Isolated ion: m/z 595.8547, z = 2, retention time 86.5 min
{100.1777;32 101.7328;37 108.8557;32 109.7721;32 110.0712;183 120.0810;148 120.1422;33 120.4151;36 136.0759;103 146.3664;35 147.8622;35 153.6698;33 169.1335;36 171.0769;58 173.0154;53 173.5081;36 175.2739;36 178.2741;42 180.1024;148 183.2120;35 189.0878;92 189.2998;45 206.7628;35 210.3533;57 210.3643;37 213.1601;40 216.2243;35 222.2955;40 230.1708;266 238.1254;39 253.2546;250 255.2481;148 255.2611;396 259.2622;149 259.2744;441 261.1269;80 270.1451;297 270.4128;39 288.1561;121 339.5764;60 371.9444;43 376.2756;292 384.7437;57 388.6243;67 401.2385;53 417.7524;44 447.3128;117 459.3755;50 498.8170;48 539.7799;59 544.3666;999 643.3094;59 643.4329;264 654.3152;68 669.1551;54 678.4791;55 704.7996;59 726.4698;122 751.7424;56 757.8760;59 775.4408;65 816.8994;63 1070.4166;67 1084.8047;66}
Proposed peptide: STVLM[+15.9949]VPAK[+229.1629], probability 99%
Mods: oxidation on M5 and a TMT 6/10/11-plex tag on K9
Formula: C50[13C]4H96N11[15N]O15S
Calculated monoisotopic mass: 1189.6943 Da
Explained intensity: 40%
Bond coverage: 7 of 8
From protein: Short-chain collagen C4 (MGAL_10B032799, A0A8B6EX65)
Organism: Mytilus galloprovincialis
Measured neutral mass: 1189.695 Da
Labelled peaks: b2-H2O 171.0769; b2 189.0878; whole tag 230.1708; b3-H2O 270.1451; b3 288.1561; y1 376.2756; b4 401.2385; y2 447.3128; y3 544.3666; y4 643.4329; y5-CH4SO 726.4698

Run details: Source organism: Mytilus galloprovincialis. Proteins were cut into peptides with trypsin. Data were collected on LTQ Orbitrap Elite.